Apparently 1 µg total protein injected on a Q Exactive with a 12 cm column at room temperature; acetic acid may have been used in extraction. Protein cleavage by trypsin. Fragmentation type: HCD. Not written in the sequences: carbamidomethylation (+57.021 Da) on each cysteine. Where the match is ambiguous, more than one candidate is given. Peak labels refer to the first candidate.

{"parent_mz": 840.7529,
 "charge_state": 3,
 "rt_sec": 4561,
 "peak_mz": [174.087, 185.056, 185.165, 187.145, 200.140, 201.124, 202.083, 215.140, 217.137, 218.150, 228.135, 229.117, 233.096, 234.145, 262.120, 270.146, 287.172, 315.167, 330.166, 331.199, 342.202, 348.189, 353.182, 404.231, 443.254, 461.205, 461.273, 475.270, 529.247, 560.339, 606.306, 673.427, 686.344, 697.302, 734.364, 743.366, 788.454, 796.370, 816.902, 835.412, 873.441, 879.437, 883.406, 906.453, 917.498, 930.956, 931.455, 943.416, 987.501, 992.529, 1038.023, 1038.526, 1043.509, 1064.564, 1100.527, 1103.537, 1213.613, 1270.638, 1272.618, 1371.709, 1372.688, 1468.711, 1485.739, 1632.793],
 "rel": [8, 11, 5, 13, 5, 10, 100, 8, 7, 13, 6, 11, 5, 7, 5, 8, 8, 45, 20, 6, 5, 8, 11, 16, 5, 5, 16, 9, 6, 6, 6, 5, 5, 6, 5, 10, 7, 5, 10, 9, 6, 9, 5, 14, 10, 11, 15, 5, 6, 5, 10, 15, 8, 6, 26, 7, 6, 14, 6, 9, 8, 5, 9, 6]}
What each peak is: {"y2 +AK": 218.15, "y3 +W": 404.23, "y4 +A": 475.27, "y5 +M": 606.31, "y6 +Q": 734.36, "y7 +T": 835.41, "y8 +A": 906.45, "y9 +H": 1043.51, "y10 +G": 1100.53, "y11 +I": 1213.61, "y12 +G": 1270.64, "y13++ +T": 686.34, "y14 +N": 1485.74, "y14++": 743.37, "y15 +F": 1632.79, "y15++": 816.90, "y16++ +L": 873.44, "y17++ +D": 930.96, "y18++ +I": 987.50, "y19++ +T": 1038.02, "y20++ +M": 1103.54, "b2 +SN": 202.08, "b3 +L": 315.17, "y2-H2O": 200.14, "y2-NH3": 201.12, "y14-NH3": 1468.71, "b2-NH3": 185.06, "b5-H2O": 529.25, "a2": 174.09, "a3": 287.17, "TI-CO internal": 187.15, "TI internal": 215.14, "NL internal": 228.14, "ID internal": 229.12, "MT internal": 233.10, "FN internal": 262.12, "TID internal": 330.17, "IDL internal": 342.20, "MTID internal": 461.21, "y17++ 13C": 931.46, "y19++ 13C": 1038.53}
ID: SNLMTIDLFNTGIGHATQMAWAK
Estimated probability: 0.99
Other possibilities: none close
Precursor mass error: +2.7 ppm
Matched intensity: 76%
Observed mass: 2519.237 Da
Residues the ladder does not order: S1-N2, A22-K23